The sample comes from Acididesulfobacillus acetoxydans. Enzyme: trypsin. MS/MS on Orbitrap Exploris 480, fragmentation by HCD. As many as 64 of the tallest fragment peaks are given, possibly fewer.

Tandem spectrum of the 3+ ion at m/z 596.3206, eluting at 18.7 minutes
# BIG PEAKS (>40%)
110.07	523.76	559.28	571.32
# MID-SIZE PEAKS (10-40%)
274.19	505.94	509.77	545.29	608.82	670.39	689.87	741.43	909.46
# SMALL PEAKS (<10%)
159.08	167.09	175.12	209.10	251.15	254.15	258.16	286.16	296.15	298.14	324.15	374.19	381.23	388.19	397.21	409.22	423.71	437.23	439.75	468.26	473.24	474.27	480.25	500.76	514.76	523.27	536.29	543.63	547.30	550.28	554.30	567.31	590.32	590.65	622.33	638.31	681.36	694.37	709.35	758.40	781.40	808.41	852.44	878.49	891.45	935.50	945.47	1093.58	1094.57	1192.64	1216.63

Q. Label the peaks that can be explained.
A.
y(1) +R 175.12
y(2) +V 274.19
y(4) +AE 474.27
y(5) +P 571.32
y(5)²⁺ 286.16
y(6) +V 670.39
y(7) +A 741.43
y(8) +H 878.49
y(8)²⁺ 439.75
y(9) +G 935.50
y(9)²⁺ 468.26
y(11) +SA 1093.58
y(11)²⁺ 547.30
y(12) +V 1192.64
y(13)²⁺ +W 689.87
y(14)²⁺ +H 758.40
y(14)³⁺ 505.94
y(15)³⁺ +L 543.63
b(2) +GT 159.08
b(4) +LH 409.22
b(6) +WV 694.37
b(7) +S 781.40
b(8) +A 852.44
b(9) +G 909.46
b(10)²⁺ +H 523.76
b(11)²⁺ +A 559.28
b(12) +V 1216.63
b(12)²⁺ 608.82
y(5)-NH3 554.30
y(13)-NH3²⁺ 681.36
b(3)-H2O 254.15
b(9)-H2O 891.45
b(10)-H2O²⁺ 514.76
b(11)-H2O²⁺ 550.28
a(4) 381.23
prec-H2O³⁺ 590.32
prec-NH3³⁺ 590.65
int(HA) 209.10
int(LH) 251.15
int(HW-CO) 296.15
int(PAE) 298.14
int(HW) 324.15
int(VPAE) 397.21
imm. H 110.07

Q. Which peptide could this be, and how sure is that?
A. GTLHWVSAGHAVPAEVR - 99%